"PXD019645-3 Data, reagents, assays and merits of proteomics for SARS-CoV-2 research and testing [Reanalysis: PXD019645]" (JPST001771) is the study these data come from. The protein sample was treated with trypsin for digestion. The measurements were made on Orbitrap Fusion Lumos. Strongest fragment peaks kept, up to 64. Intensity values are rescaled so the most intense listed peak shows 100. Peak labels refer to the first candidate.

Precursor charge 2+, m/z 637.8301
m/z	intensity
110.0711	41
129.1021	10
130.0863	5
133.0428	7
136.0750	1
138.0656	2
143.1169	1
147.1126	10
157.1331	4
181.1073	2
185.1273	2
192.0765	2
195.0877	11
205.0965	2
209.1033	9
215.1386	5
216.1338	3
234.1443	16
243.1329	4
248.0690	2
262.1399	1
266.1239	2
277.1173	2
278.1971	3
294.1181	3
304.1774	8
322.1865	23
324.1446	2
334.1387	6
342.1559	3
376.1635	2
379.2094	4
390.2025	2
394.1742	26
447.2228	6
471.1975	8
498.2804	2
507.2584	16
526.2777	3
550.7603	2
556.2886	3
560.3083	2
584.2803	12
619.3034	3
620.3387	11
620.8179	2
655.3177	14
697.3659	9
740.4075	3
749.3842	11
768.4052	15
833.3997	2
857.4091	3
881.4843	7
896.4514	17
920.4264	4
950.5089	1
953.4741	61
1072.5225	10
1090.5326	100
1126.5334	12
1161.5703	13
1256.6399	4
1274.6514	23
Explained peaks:
- y1, 147.1126
- y2, 234.1443
- y3, 394.1742
- y4, 507.2584
- y5, 620.3387
- y6, 749.3842
- y7, 896.4514
- y8, 953.4741
- y9, 1090.5326
- y10, 1161.5703
- b2, 185.1273
- b3, 322.1865
- b4, 379.2094
- b5, 526.2777
- b6, 655.3177
- b7, 768.4052
- b8, 881.4843
- y1-H2O, 129.1021
- y1-NH3, 130.0863
- y2-H2O, 216.1338
- y3-H2O, 376.1635
- y9-H2O, 1072.5225
- b3-H2O, 304.1774
- a2, 157.1331
- a5, 498.2804
- a7, 740.4075
- parent, 1274.6514
- internal AH-CO, 181.1073
- internal HG, 195.0877
- internal GF, 205.0965
- internal AH, 209.1033
- internal EI-CO, 215.1386
- internal EI, 243.1329
- internal C(+57.02)S, 248.0690
- internal AHG, 266.1239
- internal FE, 277.1173
- internal GFE, 334.1387
- internal HGF, 342.1559
- internal FEI, 390.2025
- internal GFEI, 447.2228
- internal HGFE, 471.1975
- Imm-H, 110.0711
- Imm-C(cam), 133.0428
Possible identities:
#1 LAHGFEILC(+57.02)SK - 99%
Modifications: carbamidomethylation on C9 | Monoisotopic mass: 1273.6489 Da | Precursor mass error: -2.5 ppm | Bonds covered: 10 of 10 | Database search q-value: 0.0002 | Measured neutral mass: 1273.646 Da | Order not shown by the fragments: none